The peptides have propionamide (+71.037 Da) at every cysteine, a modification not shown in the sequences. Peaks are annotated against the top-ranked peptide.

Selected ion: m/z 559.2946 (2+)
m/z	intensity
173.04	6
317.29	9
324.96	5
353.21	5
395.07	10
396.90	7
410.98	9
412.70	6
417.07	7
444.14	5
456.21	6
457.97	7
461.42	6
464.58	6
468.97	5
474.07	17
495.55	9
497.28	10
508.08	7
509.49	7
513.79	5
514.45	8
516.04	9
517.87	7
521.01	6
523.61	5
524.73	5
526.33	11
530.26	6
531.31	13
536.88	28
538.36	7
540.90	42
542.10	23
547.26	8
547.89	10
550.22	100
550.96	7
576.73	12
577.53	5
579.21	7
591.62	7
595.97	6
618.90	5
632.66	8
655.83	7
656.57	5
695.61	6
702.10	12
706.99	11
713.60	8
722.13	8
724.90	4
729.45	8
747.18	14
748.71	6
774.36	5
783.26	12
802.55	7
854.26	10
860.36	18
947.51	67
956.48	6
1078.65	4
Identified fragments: y3 +AAR (317.29), y5 +DV (531.31), y7 +DT (747.18), y8 +I (860.36), y9 +S (947.51), y9(2+) (474.07), b7 (702.10), y7-18 (729.45), b4-18 (353.21), b8-18 (783.26), b9-18 (854.26), prec-18(2+) (550.22)
Proposed peptides:
- VASIDTDVAAR [99%]
Mods: none
Molecular formula: C46H80N14O18
Calculated monoisotopic mass: 1116.5775 Da
Explained intensity: 40%
Backbone bonds with an ion: 6 of 10
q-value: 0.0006
Organism: Desulfovibrio falkowii
Measured neutral mass: 1116.575 Da

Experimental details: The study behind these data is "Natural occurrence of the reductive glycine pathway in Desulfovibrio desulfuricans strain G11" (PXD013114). The sample is from Desulfovibrio falkowii. Conditions of this sample: strain: G11 (DSM 7057); material: cells; medium: heterotrophic (acetate/H2/CO2/sulphate); time: late exponential phase. enzyme=trypsin. Instrument used: LTQ Orbitrap. Fragmentation used: CID. Expect fragment mass errors of up to 0.5 m/z.